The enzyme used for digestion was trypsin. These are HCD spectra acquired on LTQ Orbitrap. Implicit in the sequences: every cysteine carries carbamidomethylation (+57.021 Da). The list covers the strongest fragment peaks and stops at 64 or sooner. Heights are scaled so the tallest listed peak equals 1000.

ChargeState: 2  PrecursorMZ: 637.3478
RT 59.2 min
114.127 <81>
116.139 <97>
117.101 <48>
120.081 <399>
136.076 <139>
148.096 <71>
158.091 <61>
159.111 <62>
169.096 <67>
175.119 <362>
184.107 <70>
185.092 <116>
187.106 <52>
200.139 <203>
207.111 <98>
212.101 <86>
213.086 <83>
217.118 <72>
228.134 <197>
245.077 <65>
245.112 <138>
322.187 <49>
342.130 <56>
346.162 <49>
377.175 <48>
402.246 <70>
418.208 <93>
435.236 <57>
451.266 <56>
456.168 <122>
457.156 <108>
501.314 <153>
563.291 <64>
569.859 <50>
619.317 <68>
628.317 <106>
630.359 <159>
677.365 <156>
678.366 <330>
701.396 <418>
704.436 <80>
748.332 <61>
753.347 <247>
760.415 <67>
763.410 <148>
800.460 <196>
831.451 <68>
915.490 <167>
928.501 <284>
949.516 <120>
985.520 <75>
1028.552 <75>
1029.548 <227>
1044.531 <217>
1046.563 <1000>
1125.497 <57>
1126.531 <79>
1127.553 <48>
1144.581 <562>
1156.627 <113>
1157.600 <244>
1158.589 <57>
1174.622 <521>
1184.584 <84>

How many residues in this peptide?
Number of residues: 12.

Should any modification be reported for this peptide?
Yes. To be listed: dimethylation on the N-terminus.

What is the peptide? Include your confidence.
{"(me2)-AQPSVSLGAPYR": "very likely"}

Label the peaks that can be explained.
imm(Y) (136.076), y1-NH3 (158.091), y1 (175.119), a2 (200.139), b2 (228.134), y3-NH3 (418.208), y3 (435.236), y5 (563.291), y7 (763.410), y9 (949.516), y10-H2O (1028.552), y10 (1046.563), y11-NH3 (1157.600), y11 (1174.622)

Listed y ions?
y1, y3, y5, y7, y9, y10 and y11.